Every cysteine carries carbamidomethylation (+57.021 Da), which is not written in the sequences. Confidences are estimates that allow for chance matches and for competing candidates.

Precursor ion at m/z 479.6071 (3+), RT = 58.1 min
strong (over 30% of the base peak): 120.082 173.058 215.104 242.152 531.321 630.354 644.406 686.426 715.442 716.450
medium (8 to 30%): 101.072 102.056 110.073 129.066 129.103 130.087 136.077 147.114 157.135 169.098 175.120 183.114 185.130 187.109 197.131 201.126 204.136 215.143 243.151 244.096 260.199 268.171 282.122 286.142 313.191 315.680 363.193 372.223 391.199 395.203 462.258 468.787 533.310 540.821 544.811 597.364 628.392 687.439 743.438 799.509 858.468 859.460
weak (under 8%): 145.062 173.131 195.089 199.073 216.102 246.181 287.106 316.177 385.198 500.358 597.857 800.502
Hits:
#1 DGALSGHLGEVLIR, 99%
Formula: C62H105N19O20
Error: +14.7 ppm
Share of listed intensity explained: 19%
Protein: Small nuclear ribonucleoprotein F (SNRPF, P62306)
Position in protein: 52-65
Organism: Homo sapiens
Measured neutral mass: 1435.799 Da
Order not fixed by the main ion series: D1-G2, S5-G6, G9-E10, V11-I13
Ion assignments: b2 = 173.058 | y6 = 686.426 | y7 = 799.509 | y10(2+) = 540.821 | b3 = 244.096 | immonium H = 110.073 | y11(2+) = 597.364 | immonium E = 102.056 | y8(2+) = 468.787 | y1 = 175.120 | a2 = 145.062 | y4 = 500.358 | a3 = 216.102

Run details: The sample under study is from Homo sapiens. Recorded for this sample: strain: HK-2; material: cells; treatment: sodium oxalate. The peptides come from proteins digested with trypsin. The measurements used Q Exactive as the mass spectrometer and HCD for fragmentation.